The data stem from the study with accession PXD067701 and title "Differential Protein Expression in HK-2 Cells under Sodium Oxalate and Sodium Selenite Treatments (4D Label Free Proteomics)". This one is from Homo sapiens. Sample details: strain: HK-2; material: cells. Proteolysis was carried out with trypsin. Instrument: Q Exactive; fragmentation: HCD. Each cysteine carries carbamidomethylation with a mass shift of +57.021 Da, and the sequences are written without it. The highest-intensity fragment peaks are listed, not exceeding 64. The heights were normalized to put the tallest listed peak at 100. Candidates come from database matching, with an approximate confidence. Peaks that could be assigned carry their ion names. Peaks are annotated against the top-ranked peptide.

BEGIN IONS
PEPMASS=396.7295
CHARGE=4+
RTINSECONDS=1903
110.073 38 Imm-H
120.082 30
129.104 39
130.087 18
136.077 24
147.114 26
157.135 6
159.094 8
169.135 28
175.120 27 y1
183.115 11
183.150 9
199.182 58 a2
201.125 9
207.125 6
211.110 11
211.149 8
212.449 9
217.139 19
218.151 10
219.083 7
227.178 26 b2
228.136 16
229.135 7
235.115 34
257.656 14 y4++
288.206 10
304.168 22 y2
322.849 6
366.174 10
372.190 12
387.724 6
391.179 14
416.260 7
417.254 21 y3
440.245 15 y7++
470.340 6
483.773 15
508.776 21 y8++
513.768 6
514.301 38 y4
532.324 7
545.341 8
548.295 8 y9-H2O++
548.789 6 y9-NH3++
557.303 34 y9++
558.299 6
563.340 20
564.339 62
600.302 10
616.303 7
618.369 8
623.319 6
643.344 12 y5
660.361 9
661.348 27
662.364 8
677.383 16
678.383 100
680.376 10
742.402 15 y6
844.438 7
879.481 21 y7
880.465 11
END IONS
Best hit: IILMPHHVEPLER - very high, 99%
PTMs: none; Elemental formula: C72H118N20O18S; Precursor mass error: +14.8 ppm; Matched intensity: 33%; Bonds covered: 10 of 12; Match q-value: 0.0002; Taxon: Homo sapiens; Specificity: one end was not made by the enzyme